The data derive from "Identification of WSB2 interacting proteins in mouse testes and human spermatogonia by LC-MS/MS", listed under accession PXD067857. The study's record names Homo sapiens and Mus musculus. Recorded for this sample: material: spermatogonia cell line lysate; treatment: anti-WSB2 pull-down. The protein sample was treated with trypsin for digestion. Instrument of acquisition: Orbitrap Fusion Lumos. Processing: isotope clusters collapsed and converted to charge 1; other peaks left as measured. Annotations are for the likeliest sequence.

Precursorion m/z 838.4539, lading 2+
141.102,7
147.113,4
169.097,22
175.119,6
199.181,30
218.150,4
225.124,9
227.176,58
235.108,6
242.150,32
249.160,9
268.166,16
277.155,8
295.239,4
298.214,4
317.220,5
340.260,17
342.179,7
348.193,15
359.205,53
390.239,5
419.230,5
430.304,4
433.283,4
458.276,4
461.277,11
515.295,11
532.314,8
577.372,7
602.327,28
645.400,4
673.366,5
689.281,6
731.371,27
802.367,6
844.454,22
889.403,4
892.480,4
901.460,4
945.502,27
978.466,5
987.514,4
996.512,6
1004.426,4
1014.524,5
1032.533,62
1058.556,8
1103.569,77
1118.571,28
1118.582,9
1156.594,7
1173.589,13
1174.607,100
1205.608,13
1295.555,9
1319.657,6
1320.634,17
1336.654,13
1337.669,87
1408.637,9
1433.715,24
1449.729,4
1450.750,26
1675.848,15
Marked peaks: y1 (175.12), a2 (199.18), b2 (227.18), b3 (340.26), y3-NH3 (342.18), internal-IYA (348.19), y3 (359.21), internal-LIY (390.24), internal-IYAA (419.23), y4 (458.28), internal-LIYA (461.28), y5 (515.30), y6 (602.33), b6 (645.40), y7 (731.37), y12 (1173.59), y13 (1336.65), y14 (1449.73)
Proposed peptide: LLIYAASNVESGVP[Oxidation]AR, 75%; something unlisted, 25%
Observed mass: 1674.893 Da